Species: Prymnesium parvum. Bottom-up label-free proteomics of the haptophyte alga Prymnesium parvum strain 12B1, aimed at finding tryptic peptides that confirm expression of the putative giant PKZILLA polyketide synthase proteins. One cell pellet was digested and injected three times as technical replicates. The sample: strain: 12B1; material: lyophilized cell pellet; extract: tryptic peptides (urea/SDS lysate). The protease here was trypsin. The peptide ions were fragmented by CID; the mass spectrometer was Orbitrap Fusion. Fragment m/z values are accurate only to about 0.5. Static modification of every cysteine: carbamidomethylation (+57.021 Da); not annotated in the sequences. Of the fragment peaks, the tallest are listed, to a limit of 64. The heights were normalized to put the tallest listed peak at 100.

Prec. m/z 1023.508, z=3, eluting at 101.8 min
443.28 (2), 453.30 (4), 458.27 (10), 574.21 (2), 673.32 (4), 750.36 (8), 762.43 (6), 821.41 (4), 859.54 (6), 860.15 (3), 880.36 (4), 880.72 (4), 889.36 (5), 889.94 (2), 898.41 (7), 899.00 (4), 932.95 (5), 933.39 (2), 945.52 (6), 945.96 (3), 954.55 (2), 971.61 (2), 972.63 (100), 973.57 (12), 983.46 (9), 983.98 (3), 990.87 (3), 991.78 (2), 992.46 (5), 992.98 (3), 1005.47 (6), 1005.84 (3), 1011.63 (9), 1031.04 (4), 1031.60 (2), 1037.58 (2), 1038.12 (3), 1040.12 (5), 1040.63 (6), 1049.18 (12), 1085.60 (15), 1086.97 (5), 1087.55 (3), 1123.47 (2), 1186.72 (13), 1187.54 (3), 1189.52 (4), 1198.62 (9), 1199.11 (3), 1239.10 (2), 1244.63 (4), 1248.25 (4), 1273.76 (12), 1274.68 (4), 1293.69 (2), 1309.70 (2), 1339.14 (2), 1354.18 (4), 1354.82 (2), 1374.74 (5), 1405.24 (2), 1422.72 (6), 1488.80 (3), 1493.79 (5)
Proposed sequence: EMEAIVPEHCIIASNTSTLPIGEIASASK
Probability: 99%
Other contenders: none
Elemental formula: C131H218N34O46S2
Theoretical neutral mass: 3067.5206 Da
Explained intensity: 60%
Species: Prymnesium parvum
Order not fixed by the main ion series: E1-I5, P7-I11, P20-I21, G22-K29
Peak assignments: 443.28 = b4-H2O | 574.21 = b5 | 673.32 = b6 | 762.43 = y8 | 880.72 = y18++ | 954.55 = y10-H2O | 972.63 = y10 | 973.57 = y10 isotope | 983.46 = b18-H2O++ | 992.46 = b18++ | 1049.18 = b19++ | 1085.60 = y11 or y21++ | 1186.72 = y12 | 1187.54 = y12 isotope | 1198.62 = y23++ | 1248.25 = y24++ | 1273.76 = y13 | 1274.68 = y13 isotope | 1309.70 = b11 | 1374.74 = y14 | 1422.72 = b12 | 1488.80 = y15 | 1493.79 = b13